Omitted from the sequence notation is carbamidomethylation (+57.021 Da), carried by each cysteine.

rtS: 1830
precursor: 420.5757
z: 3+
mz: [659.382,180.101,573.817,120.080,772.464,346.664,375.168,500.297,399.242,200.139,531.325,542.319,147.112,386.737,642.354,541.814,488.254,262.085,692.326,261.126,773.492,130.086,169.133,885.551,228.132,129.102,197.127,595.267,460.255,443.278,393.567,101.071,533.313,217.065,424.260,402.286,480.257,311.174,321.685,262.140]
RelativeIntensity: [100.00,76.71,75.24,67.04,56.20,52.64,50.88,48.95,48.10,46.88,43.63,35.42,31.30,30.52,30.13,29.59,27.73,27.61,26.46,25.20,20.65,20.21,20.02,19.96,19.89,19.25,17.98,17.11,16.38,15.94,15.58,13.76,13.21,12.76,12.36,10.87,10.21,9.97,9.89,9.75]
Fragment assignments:
- Imm-Q, 101.071
- y(1)-H2O, 129.102
- y(1)-NH3, 130.086
- y(1), 147.112
- b(2)-CH4SO, 197.127
- internal NL-CO, 200.139
- internal NL, 228.132
- b(2), 261.126
- internal M(ox)N, 262.085
- y(5)-NH3^2, 321.685
- b(3), 375.168
- y(6)^2, 386.737
- precursor-CH4SO^3, 399.242
- y(3), 402.286
- y(7)^2, 443.278
- a(4), 460.255
- b(4), 488.254
- y(8)^2, 500.297
- y(4), 531.325
- y(9)-CH4SO^2, 541.814
- y(9)-CH4SO^2+i, 542.319
- y(9)^2, 573.817
- y(5)-NH3, 642.354
- y(5), 659.382
- y(6), 772.464
- y(7), 885.551
Top candidate: LM(ox)NLLQERVK
Reliability: very high
Formula: C54H98N16O16S
Monoisotopic mass: 1258.7067 Da
Intensity explained: 71%
Cleavages seen: 8 of 9
Organism: Homo sapiens
Measured neutral mass: 1258.705 Da
Order taken from the database: R8-V9

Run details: This sample is of Homo sapiens origin. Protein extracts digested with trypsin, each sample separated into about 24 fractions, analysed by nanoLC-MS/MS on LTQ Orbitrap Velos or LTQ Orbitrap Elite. The digesting enzyme was trypsin. The data were collected using HCD fragmentation.